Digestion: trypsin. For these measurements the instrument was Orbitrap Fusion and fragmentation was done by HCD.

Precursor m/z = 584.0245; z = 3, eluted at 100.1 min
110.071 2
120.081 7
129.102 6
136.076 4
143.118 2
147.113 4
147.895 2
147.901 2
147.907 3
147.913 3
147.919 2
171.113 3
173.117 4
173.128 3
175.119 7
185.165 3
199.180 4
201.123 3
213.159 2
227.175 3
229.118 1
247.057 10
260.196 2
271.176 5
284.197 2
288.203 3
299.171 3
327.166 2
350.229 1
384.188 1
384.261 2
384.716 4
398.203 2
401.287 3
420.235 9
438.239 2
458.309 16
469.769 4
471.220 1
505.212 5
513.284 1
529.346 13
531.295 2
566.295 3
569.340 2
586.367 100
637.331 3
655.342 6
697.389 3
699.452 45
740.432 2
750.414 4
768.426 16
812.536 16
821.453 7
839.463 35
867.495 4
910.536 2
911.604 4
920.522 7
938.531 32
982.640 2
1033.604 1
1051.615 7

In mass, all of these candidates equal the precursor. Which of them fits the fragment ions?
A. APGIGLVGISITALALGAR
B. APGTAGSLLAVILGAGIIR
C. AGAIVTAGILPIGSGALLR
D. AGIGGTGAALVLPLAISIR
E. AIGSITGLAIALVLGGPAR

The answer is B. Matched ions (b and y): 1 for A, 18 for B, 4 for C, 3 for D and 1 for E.

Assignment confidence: very high, 99%
Peak identities:
internal AV-CO 143.12
internal AV 171.11
internal SL-CO 173.13
y1 175.12
internal VI-CO 185.17
internal LL-CO 199.18
internal SL 201.12
internal VI 213.16
internal LL 227.18
y2-NH3 271.18
internal LAV 284.20
y2 288.20
a4 299.17
b4 327.17
y7(2+) 350.23
internal PGTAG 384.19
y3-NH3 384.26
b5 398.20
y3 401.29
y4 458.31
internal PGTAGS 471.22
y5 529.35
y6-NH3 569.34
y6 586.37
b8-H2O 637.33
b8 655.34
y7 699.45
a9 740.43
b9-H2O 750.41
b9 768.43
y8 812.54
b10-H2O 821.45
b10 839.46
a11 910.54
y9 911.60
b11-H2O 920.52
b11 938.53
y10 982.64
b12-H2O 1033.60
b12 1051.62